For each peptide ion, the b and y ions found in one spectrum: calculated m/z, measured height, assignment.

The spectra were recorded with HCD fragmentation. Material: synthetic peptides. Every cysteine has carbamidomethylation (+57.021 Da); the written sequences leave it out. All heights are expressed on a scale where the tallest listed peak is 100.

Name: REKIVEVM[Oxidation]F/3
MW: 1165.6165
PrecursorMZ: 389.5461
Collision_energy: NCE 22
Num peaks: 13
166.086 46 y_1
264.169 4 b_4++
286.151 2 b_2
313.122 3 y_2
313.703 3 b_5++
378.224 11 b_6++
412.190 1 y_3
414.246 12 b_3
427.758 100 b_7++
501.276 49 b_8++
527.330 2 b_4
626.398 3 b_5
755.441 3 b_6

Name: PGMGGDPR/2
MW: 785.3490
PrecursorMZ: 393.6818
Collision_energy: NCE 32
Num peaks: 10
155.081 15 b_2
175.119 15 y_1
272.172 100 y_2
286.122 3 b_3
343.143 2 b_4
400.165 1 b_5
501.242 3 y_5
515.192 8 b_6
632.282 3 y_6
689.304 9 y_7

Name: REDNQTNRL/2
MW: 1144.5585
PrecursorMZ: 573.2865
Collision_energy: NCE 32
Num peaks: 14
286.151 12 b_2
288.203 6 y_2
401.178 100 b_3
402.246 6 y_3
503.294 7 y_4
507.739 58 b_8++
515.221 15 b_4
631.352 8 y_5
643.279 27 b_5
744.327 28 b_6
745.395 99 y_6
858.370 24 b_7
860.422 22 y_7
989.465 21 y_8

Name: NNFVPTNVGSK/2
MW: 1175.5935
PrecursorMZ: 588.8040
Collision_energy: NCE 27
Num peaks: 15
147.113 1 y_1
229.093 28 b_2
234.145 1 y_2
291.166 2 y_3
351.693 4 y_7++
376.162 46 b_3
390.235 1 y_4
401.227 1 y_8++
475.230 10 b_4
504.278 1 y_5
572.283 2 b_5
605.325 1 y_6
702.378 100 y_7
801.446 27 y_8
948.515 17 y_9

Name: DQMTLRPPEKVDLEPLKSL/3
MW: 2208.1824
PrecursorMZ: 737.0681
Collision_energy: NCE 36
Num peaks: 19
132.102 28 y_1
219.134 46 y_2
244.093 100 b_2
347.229 27 y_3
375.133 8 b_3
476.181 7 b_4
557.366 35 y_5
648.342 9 b_11++
684.393 6 y_12++
686.408 5 y_6
745.366 27 b_6
799.492 8 y_7
875.446 9 b_15++
914.519 8 y_8
918.035 14 y_16++
983.556 10 y_17++
1047.585 5 y_18++
1068.514 5 b_9
1196.609 7 b_10

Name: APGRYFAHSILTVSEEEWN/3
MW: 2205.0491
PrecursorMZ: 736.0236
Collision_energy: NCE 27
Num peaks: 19
133.061 14 y_1
169.097 1 b_2
319.140 8 y_2
450.727 2 b_8++
494.243 4 b_9++
550.785 7 b_10++
607.327 11 b_11++
657.851 11 b_12++
692.352 5 b_6
707.385 14 b_13++
750.902 12 b_14++
763.389 2 b_7
815.423 15 b_15++
879.944 34 b_16++
900.448 5 b_8
944.465 100 b_17++
1037.505 7 b_18++
1100.564 4 b_10
1213.648 3 b_11

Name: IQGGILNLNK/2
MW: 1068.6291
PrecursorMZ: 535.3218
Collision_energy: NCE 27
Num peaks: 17
147.113 2 y_1
242.150 30 b_2
261.156 4 y_2
299.171 3 b_3
301.187 1 y_5++
356.193 2 b_4
374.240 3 y_3
469.277 2 b_5
478.780 11 y_9++
488.283 7 y_4
601.367 11 y_5
696.404 1 b_7
714.451 2 y_6
771.472 5 y_7
809.488 1 b_8
828.494 100 y_8
956.552 9 y_9

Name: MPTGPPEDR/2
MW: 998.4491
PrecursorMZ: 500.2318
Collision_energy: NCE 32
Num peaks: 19
175.119 22 y_1
229.101 11 b_2
258.624 1 y_4++
290.146 13 y_2
307.151 35 y_5++
330.148 18 b_3
335.661 4 y_6++
386.185 4 y_7++
387.170 6 b_4
419.188 2 y_3
434.712 88 y_8++
484.222 1 b_5
516.241 28 y_4
613.294 47 y_5
670.315 96 y_6
710.318 1 b_7
771.363 100 y_7
825.345 1 b_8
868.416 50 y_8

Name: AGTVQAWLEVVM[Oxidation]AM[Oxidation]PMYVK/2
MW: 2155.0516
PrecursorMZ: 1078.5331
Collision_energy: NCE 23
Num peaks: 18
147.113 9 y_1
246.181 23 y_2
457.241 15 b_5
528.278 21 b_6
637.338 100 y_5
714.357 17 b_7
784.373 47 y_6
827.441 15 b_8
855.410 18 y_7
956.484 22 b_9
963.980 14 y_16++
1002.446 81 y_8
1055.552 21 b_10
1101.514 68 y_9
1154.620 23 b_11
1200.583 17 y_10
1329.625 69 y_11
1442.709 45 y_12